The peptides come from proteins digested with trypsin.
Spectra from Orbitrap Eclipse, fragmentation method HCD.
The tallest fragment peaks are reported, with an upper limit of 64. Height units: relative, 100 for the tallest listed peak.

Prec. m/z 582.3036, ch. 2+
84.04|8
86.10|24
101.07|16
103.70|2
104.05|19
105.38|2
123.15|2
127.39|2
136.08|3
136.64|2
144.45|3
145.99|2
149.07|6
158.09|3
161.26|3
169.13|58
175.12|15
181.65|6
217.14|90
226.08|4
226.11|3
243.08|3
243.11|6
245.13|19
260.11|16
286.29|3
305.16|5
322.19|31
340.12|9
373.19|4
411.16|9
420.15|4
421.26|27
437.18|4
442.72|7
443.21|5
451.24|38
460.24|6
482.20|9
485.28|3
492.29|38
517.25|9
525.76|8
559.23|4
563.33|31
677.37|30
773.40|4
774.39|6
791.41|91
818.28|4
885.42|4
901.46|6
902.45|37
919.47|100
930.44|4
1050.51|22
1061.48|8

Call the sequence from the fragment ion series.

Neutral precursor mass: 1162.593 Da, from m/z 582.3036 at charge 2+.

y ladder, read from the C-terminal end, beginning with water plus a proton (19.018):
y1 175.12: +156.10 = R
y2 322.19: +147.07 = F
y3 421.26: +99.07 = V
y4 492.29: +71.03 = A
y5 563.33: +71.04 = A
y6 677.37: +114.04 = N
y7 791.41: +114.04 = N
y8 919.47: +128.06 = Q
y9 1050.51: +131.04 = M
Step from the last y ion to MH+: 113.09 = L/I

The b ions, taken from the N-terminus, build up from a proton (1.007):
b2 245.13: +244.12 = a gap consistent with F + P, or L/I + M
b3 373.19: +128.06 = Q

IMQNNAAVFR matches; calculated mass 1162.592 Da. The steps do not tell L from I, so the letters chosen there are not shown by the ladders.

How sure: confident, 99%
Fragment annotation:
- 919.47: y8
- 791.41: y7
- 217.14: a2
- 492.29: y4
- 902.45: y8-NH3
- 563.33: y5
- 322.19: y2
- 677.37: y6
- 421.26: y3
- 86.10: Imm-L/I
- 1050.51: y9
- 245.13: b2
- 104.05: Imm-M
- 101.07: Imm-Q
- 260.11: internal MQ
- 175.12: y1
- 517.25: y9-NH3²⁺
- 84.04: Imm-Q-NH3
- 525.76: y9²⁺
- 243.11: internal QN
- 460.24: y8²⁺
- 774.39: y7-NH3
- 305.16: y2-NH3
- 373.19: b3
- 158.09: y1-NH3